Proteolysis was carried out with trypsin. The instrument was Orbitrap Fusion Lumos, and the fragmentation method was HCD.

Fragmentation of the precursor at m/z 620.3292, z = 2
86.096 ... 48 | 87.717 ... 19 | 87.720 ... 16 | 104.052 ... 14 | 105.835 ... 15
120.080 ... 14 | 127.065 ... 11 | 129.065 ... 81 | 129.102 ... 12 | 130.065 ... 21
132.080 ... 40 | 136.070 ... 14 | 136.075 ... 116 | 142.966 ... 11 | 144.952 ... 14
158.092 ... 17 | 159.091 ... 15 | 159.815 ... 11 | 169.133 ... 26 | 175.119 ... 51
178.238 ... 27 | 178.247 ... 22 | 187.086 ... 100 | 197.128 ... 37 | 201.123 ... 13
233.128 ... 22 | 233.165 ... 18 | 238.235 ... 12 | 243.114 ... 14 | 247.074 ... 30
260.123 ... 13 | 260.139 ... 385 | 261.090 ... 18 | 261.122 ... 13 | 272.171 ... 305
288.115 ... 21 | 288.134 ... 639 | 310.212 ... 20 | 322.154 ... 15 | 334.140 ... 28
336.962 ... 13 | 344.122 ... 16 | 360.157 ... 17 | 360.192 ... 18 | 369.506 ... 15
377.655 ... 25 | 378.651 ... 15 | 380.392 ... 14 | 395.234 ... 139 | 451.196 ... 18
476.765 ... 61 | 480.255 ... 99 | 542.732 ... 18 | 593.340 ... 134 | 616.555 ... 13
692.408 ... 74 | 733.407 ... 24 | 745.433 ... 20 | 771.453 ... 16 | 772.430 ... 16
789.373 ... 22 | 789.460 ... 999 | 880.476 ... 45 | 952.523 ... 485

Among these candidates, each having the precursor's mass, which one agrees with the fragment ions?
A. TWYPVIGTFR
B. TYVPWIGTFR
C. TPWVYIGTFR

Candidate A: TWYPVIGTFR.

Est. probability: 99%
Peak identities:
imm L/I: 86.096
imm F: 120.080
imm Y: 136.075
y1-NH3: 158.092
imm W: 159.091
internal PV-CO: 169.133
y1: 175.119
internal PV: 197.128
internal YP-CO: 233.128
a2: 260.139
internal YP: 261.122
b2: 288.134
internal PVI: 310.212
internal YPV: 360.192
y7(2+): 395.234
b3: 451.196
y8(2+): 476.765
y4: 480.255
y5: 593.340
y6: 692.408
y7-H2O: 771.453
y7-NH3: 772.430
y7: 789.460
y8: 952.523